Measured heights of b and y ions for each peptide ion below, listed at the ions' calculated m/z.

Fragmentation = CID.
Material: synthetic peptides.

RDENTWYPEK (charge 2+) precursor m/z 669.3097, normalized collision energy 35
Mz: 272.135, rel_int: 2, ion: b2
Mz: 276.155, rel_int: 2, ion: y2
Mz: 373.208, rel_int: 51, ion: y3
Mz: 401.178, rel_int: 3, ion: b3
Mz: 401.678, rel_int: 3, ion: b6 2+
Mz: 412.203, rel_int: 1, ion: y6 2+
Mz: 469.224, rel_int: 1, ion: y7 2+
Mz: 483.209, rel_int: 1, ion: b7 2+
Mz: 515.221, rel_int: 2, ion: b4
Mz: 531.736, rel_int: 1, ion: b8 2+
Mz: 536.271, rel_int: 15, ion: y4
Mz: 591.259, rel_int: 1, ion: y9 2+
Mz: 596.257, rel_int: 1, ion: b9 2+
Mz: 616.269, rel_int: 5, ion: b5
Mz: 722.351, rel_int: 2, ion: y5
Mz: 802.348, rel_int: 23, ion: b6
Mz: 823.398, rel_int: 1, ion: y6
Mz: 937.441, rel_int: 17, ion: y7
Mz: 965.411, rel_int: 100, ion: b7
Mz: 1062.464, rel_int: 1, ion: b8
Mz: 1066.484, rel_int: 2, ion: y8
Mz: 1181.511, rel_int: 1, ion: y9
Mz: 1191.506, rel_int: 12, ion: b9

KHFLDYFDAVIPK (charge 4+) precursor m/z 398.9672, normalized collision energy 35
Mz: 133.584, rel_int: 1, ion: b2 2+
Mz: 138.415, rel_int: 1, ion: b3 3+
Mz: 147.113, rel_int: 1, ion: y1
Mz: 176.109, rel_int: 1, ion: b4 3+
Mz: 179.128, rel_int: 2, ion: y3 2+
Mz: 207.118, rel_int: 1, ion: b3 2+
Mz: 214.452, rel_int: 1, ion: b5 3+
Mz: 228.663, rel_int: 9, ion: y4 2+
Mz: 244.166, rel_int: 18, ion: y2
Mz: 263.660, rel_int: 1, ion: b4 2+
Mz: 264.181, rel_int: 3, ion: y5 2+
Mz: 266.161, rel_int: 1, ion: b2
Mz: 321.174, rel_int: 3, ion: b5 2+
Mz: 321.695, rel_int: 2, ion: y6 2+
Mz: 356.171, rel_int: 5, ion: b8 3+
Mz: 357.250, rel_int: 56, ion: y3
Mz: 379.850, rel_int: 16, ion: b9 3+
Mz: 395.229, rel_int: 1, ion: y7 2+
Mz: 402.706, rel_int: 1, ion: b6 2+
Mz: 413.230, rel_int: 25, ion: b3
Mz: 450.568, rel_int: 16, ion: b11 3+
Mz: 456.318, rel_int: 16, ion: y4
Mz: 476.240, rel_int: 6, ion: b7 2+
Mz: 476.761, rel_int: 6, ion: y8 2+
Mz: 488.922, rel_int: 1, ion: y12 3+
Mz: 526.314, rel_int: 1, ion: b4
Mz: 527.355, rel_int: 3, ion: y5
Mz: 533.753, rel_int: 20, ion: b8 2+
Mz: 534.274, rel_int: 23, ion: y9 2+
Mz: 569.272, rel_int: 100, ion: b9 2+
Mz: 618.806, rel_int: 29, ion: b10 2+
Mz: 641.341, rel_int: 1, ion: b5
Mz: 642.382, rel_int: 1, ion: y6
Mz: 664.350, rel_int: 1, ion: y11 2+
Mz: 675.348, rel_int: 1, ion: b11 2+
Mz: 789.451, rel_int: 1, ion: y7
Mz: 1066.499, rel_int: 1, ion: b8
Mz: 1137.536, rel_int: 1, ion: b9

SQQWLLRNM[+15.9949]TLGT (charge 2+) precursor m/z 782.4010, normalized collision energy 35
Mz: 290.171, rel_int: 1, ion: y3
Mz: 344.156, rel_int: 4, ion: b3
Mz: 391.219, rel_int: 2, ion: y4
Mz: 404.703, rel_int: 1, ion: y7 2+
Mz: 461.245, rel_int: 1, ion: y8 2+
Mz: 517.787, rel_int: 1, ion: y9 2+
Mz: 530.236, rel_int: 6, ion: b4
Mz: 538.254, rel_int: 3, ion: y5
Mz: 587.295, rel_int: 3, ion: b9 2+
Mz: 637.819, rel_int: 26, ion: b10 2+
Mz: 643.320, rel_int: 15, ion: b5
Mz: 652.297, rel_int: 14, ion: y6
Mz: 674.856, rel_int: 16, ion: y11 2+
Mz: 694.361, rel_int: 100, ion: b11 2+
Mz: 722.872, rel_int: 25, ion: b12 2+
Mz: 756.404, rel_int: 21, ion: b6
Mz: 808.398, rel_int: 37, ion: y7
Mz: 912.505, rel_int: 23, ion: b7
Mz: 921.482, rel_int: 21, ion: y8
Mz: 1026.548, rel_int: 10, ion: b8
Mz: 1034.566, rel_int: 15, ion: y9
Mz: 1173.583, rel_int: 15, ion: b9
Mz: 1220.646, rel_int: 8, ion: y10
Mz: 1274.631, rel_int: 11, ion: b10
Mz: 1348.704, rel_int: 3, ion: y11
Mz: 1387.715, rel_int: 2, ion: b11

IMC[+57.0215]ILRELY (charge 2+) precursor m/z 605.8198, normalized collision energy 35
Mz: 182.081, rel_int: 10, ion: y1
Mz: 245.132, rel_int: 8, ion: b2
Mz: 290.658, rel_int: 1, ion: y4 2+
Mz: 295.165, rel_int: 5, ion: y2
Mz: 394.219, rel_int: 2, ion: b6 2+
Mz: 405.162, rel_int: 14, ion: b3
Mz: 424.208, rel_int: 4, ion: y3
Mz: 458.741, rel_int: 37, ion: b7 2+
Mz: 483.758, rel_int: 17, ion: y7 2+
Mz: 515.283, rel_int: 100, ion: b8 2+
Mz: 518.247, rel_int: 10, ion: b4
Mz: 549.278, rel_int: 6, ion: y8 2+
Mz: 580.309, rel_int: 24, ion: y4
Mz: 631.331, rel_int: 10, ion: b5
Mz: 693.393, rel_int: 21, ion: y5
Mz: 787.432, rel_int: 12, ion: b6
Mz: 806.477, rel_int: 17, ion: y6
Mz: 916.474, rel_int: 43, ion: b7
Mz: 966.508, rel_int: 34, ion: y7
Mz: 1029.558, rel_int: 56, ion: b8
Mz: 1097.548, rel_int: 1, ion: y8

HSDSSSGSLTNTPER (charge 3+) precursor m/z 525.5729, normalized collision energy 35
Mz: 175.119, rel_int: 3, ion: y1
Mz: 201.111, rel_int: 3, ion: y3 2+
Mz: 214.082, rel_int: 1, ion: b4 2+
Mz: 225.098, rel_int: 2, ion: b2
Mz: 257.598, rel_int: 1, ion: b5 2+
Mz: 301.114, rel_int: 2, ion: b6 2+
Mz: 304.162, rel_int: 3, ion: y2
Mz: 340.125, rel_int: 3, ion: b3
Mz: 359.180, rel_int: 9, ion: y6 2+
Mz: 373.141, rel_int: 7, ion: b8 2+
Mz: 401.214, rel_int: 13, ion: y3
Mz: 415.722, rel_int: 7, ion: y7 2+
Mz: 427.157, rel_int: 3, ion: b4
Mz: 429.683, rel_int: 25, ion: b9 2+
Mz: 459.238, rel_int: 2, ion: y8 2+
Mz: 480.207, rel_int: 100, ion: b10 2+
Mz: 502.262, rel_int: 22, ion: y4
Mz: 537.228, rel_int: 2, ion: b11 2+
Mz: 587.752, rel_int: 12, ion: b12 2+
Mz: 601.221, rel_int: 5, ion: b6
Mz: 616.305, rel_int: 21, ion: y5
Mz: 618.297, rel_int: 4, ion: y12 2+
Mz: 658.243, rel_int: 10, ion: b7
Mz: 675.810, rel_int: 5, ion: y13 2+
Mz: 717.353, rel_int: 8, ion: y6
Mz: 719.326, rel_int: 3, ion: y14 2+
Mz: 745.275, rel_int: 20, ion: b8
Mz: 830.437, rel_int: 1, ion: y7
Mz: 858.359, rel_int: 25, ion: b9
Mz: 959.406, rel_int: 7, ion: b10
Mz: 1073.449, rel_int: 4, ion: b11
Mz: 1271.550, rel_int: 1, ion: b13

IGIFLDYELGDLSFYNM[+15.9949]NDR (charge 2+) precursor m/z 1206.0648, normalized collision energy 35
Mz: 404.189, rel_int: 3, ion: y3
Mz: 431.265, rel_int: 3, ion: b4
Mz: 544.349, rel_int: 3, ion: b5
Mz: 551.224, rel_int: 5, ion: y4
Mz: 645.775, rel_int: 1, ion: y10 2+
Mz: 659.376, rel_int: 7, ion: b6
Mz: 665.267, rel_int: 22, ion: y5
Mz: 674.285, rel_int: 1, ion: y11 2+
Mz: 730.827, rel_int: 1, ion: y12 2+
Mz: 795.349, rel_int: 1, ion: y13 2+
Mz: 822.440, rel_int: 6, ion: b7
Mz: 828.331, rel_int: 40, ion: y6
Mz: 876.880, rel_int: 2, ion: y14 2+
Mz: 934.394, rel_int: 3, ion: y15 2+
Mz: 951.482, rel_int: 31, ion: b8
Mz: 975.399, rel_int: 52, ion: y7
Mz: 990.936, rel_int: 2, ion: y16 2+
Mz: 1062.431, rel_int: 87, ion: y8
Mz: 1064.470, rel_int: 32, ion: y17 2+
Mz: 1064.566, rel_int: 32, ion: b9
Mz: 1121.012, rel_int: 1, ion: y18 2+
Mz: 1121.588, rel_int: 10, ion: b10
Mz: 1149.523, rel_int: 1, ion: y19 2+
Mz: 1175.515, rel_int: 42, ion: y9
Mz: 1236.615, rel_int: 26, ion: b11
Mz: 1290.542, rel_int: 30, ion: y10
Mz: 1347.563, rel_int: 100, ion: y11
Mz: 1349.699, rel_int: 30, ion: b12
Mz: 1436.731, rel_int: 11, ion: b13
Mz: 1460.647, rel_int: 47, ion: y12
Mz: 1583.799, rel_int: 6, ion: b14
Mz: 1589.690, rel_int: 25, ion: y13
Mz: 1746.863, rel_int: 10, ion: b15
Mz: 1752.753, rel_int: 21, ion: y14
Mz: 1860.905, rel_int: 3, ion: b16
Mz: 1867.780, rel_int: 17, ion: y15
Mz: 1980.864, rel_int: 5, ion: y16

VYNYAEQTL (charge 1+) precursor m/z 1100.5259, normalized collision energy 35
Mz: 361.208, rel_int: 1, ion: y3
Mz: 377.182, rel_int: 3, ion: b3
Mz: 490.251, rel_int: 3, ion: y4
Mz: 540.245, rel_int: 6, ion: b4
Mz: 561.288, rel_int: 5, ion: y5
Mz: 611.282, rel_int: 15, ion: b5
Mz: 724.351, rel_int: 11, ion: y6
Mz: 740.325, rel_int: 34, ion: b6
Mz: 838.394, rel_int: 12, ion: y7
Mz: 868.384, rel_int: 63, ion: b7
Mz: 969.431, rel_int: 100, ion: b8
Mz: 1001.457, rel_int: 1, ion: y8

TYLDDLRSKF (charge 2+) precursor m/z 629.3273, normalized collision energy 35
Mz: 265.118, rel_int: 12, ion: b2
Mz: 294.181, rel_int: 6, ion: y2
Mz: 378.202, rel_int: 2, ion: b3
Mz: 381.213, rel_int: 2, ion: y3
Mz: 383.216, rel_int: 3, ion: y6 2+
Mz: 439.224, rel_int: 1, ion: b7 2+
Mz: 440.730, rel_int: 2, ion: y7 2+
Mz: 493.229, rel_int: 5, ion: b4
Mz: 497.272, rel_int: 24, ion: y8 2+
Mz: 537.314, rel_int: 100, ion: y4
Mz: 546.788, rel_int: 57, ion: b9 2+
Mz: 578.803, rel_int: 8, ion: y9 2+
Mz: 608.256, rel_int: 8, ion: b5
Mz: 650.398, rel_int: 12, ion: y5
Mz: 721.340, rel_int: 4, ion: b6
Mz: 765.425, rel_int: 10, ion: y6
Mz: 877.441, rel_int: 3, ion: b7
Mz: 880.452, rel_int: 15, ion: y7
Mz: 964.473, rel_int: 8, ion: b8
Mz: 993.536, rel_int: 21, ion: y8
Mz: 1092.568, rel_int: 13, ion: b9

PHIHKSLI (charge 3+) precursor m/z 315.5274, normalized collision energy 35
Mz: 132.102, rel_int: 21, ion: y1
Mz: 174.605, rel_int: 1, ion: b3 2+
Mz: 235.119, rel_int: 20, ion: b2
Mz: 243.135, rel_int: 11, ion: b4 2+
Mz: 245.186, rel_int: 1, ion: y2
Mz: 307.182, rel_int: 12, ion: b5 2+
Mz: 348.203, rel_int: 2, ion: b3
Mz: 350.698, rel_int: 6, ion: b6 2+
Mz: 355.732, rel_int: 14, ion: y6 2+
Mz: 407.240, rel_int: 100, ion: b7 2+
Mz: 424.261, rel_int: 66, ion: y7 2+
Mz: 460.313, rel_int: 11, ion: y4
Mz: 485.262, rel_int: 4, ion: b4
Mz: 597.372, rel_int: 3, ion: y5
Mz: 613.357, rel_int: 1, ion: b5
Mz: 700.389, rel_int: 1, ion: b6
Mz: 710.456, rel_int: 1, ion: y6